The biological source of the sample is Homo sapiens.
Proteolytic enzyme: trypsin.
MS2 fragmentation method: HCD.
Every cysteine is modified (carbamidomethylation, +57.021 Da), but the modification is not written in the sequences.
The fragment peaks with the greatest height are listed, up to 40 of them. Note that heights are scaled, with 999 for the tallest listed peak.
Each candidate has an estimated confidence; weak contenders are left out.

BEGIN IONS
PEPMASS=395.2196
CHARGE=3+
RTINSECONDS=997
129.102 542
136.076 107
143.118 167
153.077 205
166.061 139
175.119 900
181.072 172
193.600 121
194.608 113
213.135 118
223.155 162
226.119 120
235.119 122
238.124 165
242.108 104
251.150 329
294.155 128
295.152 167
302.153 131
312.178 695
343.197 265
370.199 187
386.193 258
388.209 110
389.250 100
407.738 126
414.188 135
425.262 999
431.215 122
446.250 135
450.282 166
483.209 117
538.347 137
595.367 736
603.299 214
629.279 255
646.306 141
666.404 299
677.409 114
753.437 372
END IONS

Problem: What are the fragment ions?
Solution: 425.262 is y3 | 175.119 is y1 | 595.367 is y5 | 312.178 is y2 | 753.437 is y7 | 251.150 is internal LH | 666.404 is y6 | 153.077 is a1 | 181.072 is b1 | 295.152 is y2-NH3 | 223.155 is internal LH-CO | 646.306 is b6 | 538.347 is y4 | 294.155 is b2 | 431.215 is b3 | 213.135 is y3^2+

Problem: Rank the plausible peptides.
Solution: [+43.0058]-HLHSAGIIHR
P(correct): 99%

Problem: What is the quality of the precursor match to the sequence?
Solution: A theoretical m/z of 395.2196 puts the error at 0.0 ppm.

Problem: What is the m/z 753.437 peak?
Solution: m/z 753.437 is due to y7, that is, the last 7 residues (SAGIIHR), charge 1+.

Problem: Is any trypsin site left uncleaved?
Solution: No.